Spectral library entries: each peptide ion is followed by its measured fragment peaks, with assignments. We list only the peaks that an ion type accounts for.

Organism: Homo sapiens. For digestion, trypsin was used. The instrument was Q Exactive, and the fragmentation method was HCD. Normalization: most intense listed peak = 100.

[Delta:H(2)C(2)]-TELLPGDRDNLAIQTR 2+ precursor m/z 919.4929
175.119 65 y1+
257.113 48 b2+
370.198 74 b3+
543.804 100 y9++
669.841 24 y12-NH3++
678.360 24 y12++
791.440 52 y14++
815.477 43 y7+
855.958 40 y15++
910.488 20 parent-H2O++
1023.515 26 b9+
1321.681 16 b12+
1338.679 54 y12-NH3+
Assignment confidence: probable